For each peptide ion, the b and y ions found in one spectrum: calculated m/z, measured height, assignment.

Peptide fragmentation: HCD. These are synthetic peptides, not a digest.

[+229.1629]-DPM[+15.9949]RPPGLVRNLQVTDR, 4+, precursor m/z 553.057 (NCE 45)
175.119	82	y1
290.146	4	y2
345.197	100	b1
373.197	1	b4^2
391.194	12	y3
442.250	14	b2
456.597	1	y12^3
488.948	1	y13^3
490.262	15	y4
498.760	2	b7^2
540.981	2	y14^3
550.812	3	y9^2
555.302	3	b8^2
604.837	1	b9^2
607.354	3	y10^2
618.321	13	y5
635.865	9	y11^2
684.391	30	y12^2
731.405	10	y6
732.918	38	y13^2
845.448	14	y7
960.538	1	b15^2

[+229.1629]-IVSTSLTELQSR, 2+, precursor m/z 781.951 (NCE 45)
175.119	55	y1
262.151	18	y2
343.254	100	b1
367.196	2	y6^2
390.210	11	y3
442.323	35	b2
503.294	32	y4
529.355	18	b3
630.402	16	b4
632.336	5	y5
717.434	29	b5
733.384	4	y6
830.518	8	b6
846.468	3	y7
931.566	6	b7
933.500	3	y8
1034.548	3	y9
1060.609	3	b8
1121.580	6	y10
1220.648	6	y11

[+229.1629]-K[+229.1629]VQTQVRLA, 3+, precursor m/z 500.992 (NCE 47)
203.139	14	y2
294.218	51	b1^2
343.752	56	b2^2
359.240	19	y3
407.781	100	b3^2
458.309	75	y4
522.334	52	b5^2
571.869	12	b6^2
586.367	16	y5
587.428	10	b1
686.497	3	b2
687.415	13	y6
814.555	4	b3
815.473	13	y7
914.542	17	y8
1043.661	3	b5

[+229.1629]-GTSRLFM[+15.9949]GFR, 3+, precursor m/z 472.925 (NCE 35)
175.119	100	y1
287.192	10	b1
316.190	99	b4^2
322.187	10	y2
337.160	7	y5^2
372.732	13	b5^2
379.209	67	y3
388.239	34	b2
393.702	2	y6^2
446.266	55	b6^2
475.271	27	b3
515.269	2	y8^2
519.784	13	b7^2
526.244	22	y4
548.295	36	b8^2
621.829	18	b9^2
673.313	15	y5
786.397	4	y6

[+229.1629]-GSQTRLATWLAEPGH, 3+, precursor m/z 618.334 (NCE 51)
156.077	100	y1
213.098	37	y2
287.192	4	b1
310.151	12	y3
374.224	5	b2
380.219	7	b5^2
436.761	2	b6^2
472.280	5	b7^2
502.282	12	b3
522.804	7	b8^2
603.330	6	b4
615.843	6	b9^2
672.385	2	b10^2
759.431	1	b5
1044.600	2	b8

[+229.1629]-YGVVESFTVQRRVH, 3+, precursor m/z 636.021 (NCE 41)
156.077	73	y1
255.145	6	y2
393.234	18	b1
397.741	1	y6^2
411.246	8	y3
448.265	2	y7^2
450.255	39	b2
549.323	100	b3
565.315	8	y9^2
567.347	2	y4
648.392	55	b4
679.370	7	y11^2
748.409	9	b11^2
757.415	18	y13^2
777.434	52	b5
864.466	22	b6
875.994	5	b13^2
1011.535	3	b7
1112.583	12	b8
1258.665	2	y10
1357.734	2	y11

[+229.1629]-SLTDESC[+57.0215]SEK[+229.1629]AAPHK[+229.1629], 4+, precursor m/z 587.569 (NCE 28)
257.171	12	y2^2
305.697	83	y3^2
341.216	7	y4^2
370.578	9	y6^3
376.276	23	y1
376.734	2	y5^2
413.592	1	y7^3
442.603	2	y8^3
495.946	2	y9^3
513.335	18	y2
524.957	11	y10^3
531.334	5	b3
555.363	4	y6^2
567.971	17	y11^3
610.387	100	y3
619.885	6	y7^2
646.361	19	b4
658.000	7	b14^3
663.401	16	y8^2
681.424	6	y4
743.416	8	y9^2
752.462	2	y5
775.404	16	b5
786.932	4	y10^2
798.403	6	b10^2
833.922	15	b11^2
862.436	12	b6
869.440	52	b12^2
1022.466	2	b7

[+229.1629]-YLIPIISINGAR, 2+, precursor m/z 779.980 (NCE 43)
175.119	32	y1
246.156	3	y2
303.178	27	y3
393.234	100	b1
417.220	4	y4
506.318	100	b2
617.337	5	y6
619.402	52	b3
716.454	3	b4
730.421	4	y7
829.539	10	b5
843.505	3	y8
940.557	52	y9
1029.655	3	b7
1053.641	10	y10
1166.726	7	y11

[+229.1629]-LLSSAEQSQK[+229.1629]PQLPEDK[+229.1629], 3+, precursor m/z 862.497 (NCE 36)
343.254	42	b1
359.203	3	y4^2
376.276	58	y1
456.338	26	b2
491.303	8	y2
543.370	9	b3
630.402	5	b4
701.440	8	b5
706.929	9	y8^2
717.398	55	y4
765.948	48	b10^2
770.959	5	y9^2
814.475	10	y10^2
830.482	100	y5
878.504	27	y11^2
935.046	16	b13^2
958.541	12	y6
978.544	3	y13^2
1022.060	4	y14^2
1045.573	5	b8
1055.593	50	y7
1065.576	14	y15^2
1105.607	14	b16^2
1122.118	12	y16^2
1173.631	8	b9
1530.889	4	b10